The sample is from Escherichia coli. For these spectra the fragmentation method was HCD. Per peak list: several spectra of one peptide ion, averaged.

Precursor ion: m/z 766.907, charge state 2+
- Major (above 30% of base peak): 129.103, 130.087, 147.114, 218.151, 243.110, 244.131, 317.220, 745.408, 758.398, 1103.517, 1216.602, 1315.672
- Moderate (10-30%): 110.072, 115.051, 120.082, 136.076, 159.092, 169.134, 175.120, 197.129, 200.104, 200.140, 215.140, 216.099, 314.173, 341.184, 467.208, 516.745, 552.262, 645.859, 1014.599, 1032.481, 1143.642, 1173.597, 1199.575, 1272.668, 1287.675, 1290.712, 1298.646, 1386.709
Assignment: [+43.0058]-AQFEEERVALVAK [0.99]
Modified residues: carbamylation on the N-terminus; Elemental formula: C67H109N19O22; Taxon: Escherichia coli; Stretches of unproven order: E5-R7
Fragment assignments: 115.051 is b1, 120.082 is F immonium, 129.103 is y1-H2O, 130.087 is y1-NH3, 147.114 is y1, 200.140 is y2-H2O, 218.151 is y2, 243.110 is b2, 317.220 is y3, 467.208 is b7^2+, 516.745 is b8^2+, 552.262 is b9^2+, 645.859 is y11^2+, 758.398 is parent-NH3^2+, 1014.599 is y9, 1032.481 is b8, 1103.517 is b9, 1143.642 is y10, 1199.575 is b10-NH3, 1216.602 is b10, 1287.675 is a11, 1290.712 is y11, 1298.646 is b11-NH3, 1315.672 is b11, 1386.709 is b12